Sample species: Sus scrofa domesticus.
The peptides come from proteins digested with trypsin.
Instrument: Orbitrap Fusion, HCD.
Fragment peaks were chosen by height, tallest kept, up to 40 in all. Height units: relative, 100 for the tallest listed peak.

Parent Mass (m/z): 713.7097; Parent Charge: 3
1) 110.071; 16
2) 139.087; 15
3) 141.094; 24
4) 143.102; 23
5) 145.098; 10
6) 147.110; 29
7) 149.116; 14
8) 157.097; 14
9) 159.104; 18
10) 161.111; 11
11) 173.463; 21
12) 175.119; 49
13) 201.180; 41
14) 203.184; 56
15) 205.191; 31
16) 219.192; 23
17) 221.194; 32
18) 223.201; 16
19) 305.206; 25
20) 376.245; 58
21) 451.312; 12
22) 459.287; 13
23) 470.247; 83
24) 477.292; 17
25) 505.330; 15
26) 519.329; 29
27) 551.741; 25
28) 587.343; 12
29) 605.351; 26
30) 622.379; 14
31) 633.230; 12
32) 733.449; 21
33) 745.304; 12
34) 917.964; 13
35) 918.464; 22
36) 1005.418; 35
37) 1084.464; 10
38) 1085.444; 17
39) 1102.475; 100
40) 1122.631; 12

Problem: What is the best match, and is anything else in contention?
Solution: [iTRAQ8plex]-ATQK[iTRAQ8plex]PPYC[Carbamidomethyl]DGTHR
Match confidence: 0.99
Competing matches: none close

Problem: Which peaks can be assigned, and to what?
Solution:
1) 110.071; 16 H immonium
2) 139.087; 15 none
3) 141.094; 24 none
4) 143.102; 23 none
5) 145.098; 10 none
6) 147.110; 29 none
7) 149.116; 14 none
8) 157.097; 14 none
9) 159.104; 18 none
10) 161.111; 11 none
11) 173.463; 21 none
12) 175.119; 49 y1
13) 201.180; 41 none
14) 203.184; 56 none
15) 205.191; 31 none
16) 219.192; 23 none
17) 221.194; 32 none
18) 223.201; 16 none
19) 305.206; 25 none
20) 376.245; 58 b1
21) 451.312; 12 none
22) 459.287; 13 b2-H2O
23) 470.247; 83 y4
24) 477.292; 17 b2
25) 505.330; 15 none
26) 519.329; 29 b4^2
27) 551.741; 25 y9^2
28) 587.343; 12 b3-H2O
29) 605.351; 26 b3
30) 622.379; 14 none
31) 633.230; 12 internal PPYC[Carbamidomethyl]D
32) 733.449; 21 none
33) 745.304; 12 y6
34) 917.964; 13 none
35) 918.464; 22 none
36) 1005.418; 35 y8
37) 1084.464; 10 y9-H2O
38) 1085.444; 17 y9-NH3
39) 1102.475; 100 y9
40) 1122.631; 12 none

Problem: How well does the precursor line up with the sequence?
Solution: The deviation from the calculated m/z of 713.7124 is -3.7 ppm.